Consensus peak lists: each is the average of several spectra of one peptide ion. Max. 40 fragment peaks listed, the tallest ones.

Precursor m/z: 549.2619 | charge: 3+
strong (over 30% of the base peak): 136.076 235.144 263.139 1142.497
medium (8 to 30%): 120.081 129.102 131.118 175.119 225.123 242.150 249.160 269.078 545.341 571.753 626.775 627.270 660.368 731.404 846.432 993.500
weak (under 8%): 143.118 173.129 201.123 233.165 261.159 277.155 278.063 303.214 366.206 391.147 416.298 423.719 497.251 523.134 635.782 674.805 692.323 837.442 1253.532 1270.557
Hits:
  VYLQC[Methylthio]FDADELKR: confident, 99%
Calculated monoisotopic mass: 1644.7640 Da
Share of listed intensity explained: 87%
Organism: Escherichia coli
Matched peaks: imm(F) at 120.081; imm(Y) at 136.076; y1 at 175.119; a2 at 235.144; internal LQ at 242.150; internal YL-CO at 249.160; b2 at 263.139; internal YL at 277.155; internal QC[Methylthio] at 278.063; y2 at 303.214; y6^2 at 366.206; internal LQC[Methylthio] at 391.147; y3 at 416.298; y7^2 at 423.719; y8^2 at 497.251; y4 at 545.341; y9^2 at 571.753; y10-H2O^2 at 626.775; y10-NH3^2 at 627.270; y10^2 at 635.782; y5 at 660.368; y11^2 at 692.323; y6 at 731.404; y7 at 846.432; y8 at 993.500; y9 at 1142.497; y10-NH3 at 1253.532; y10 at 1270.557

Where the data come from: The sample was prepared from Escherichia coli. Fragmentation used: HCD.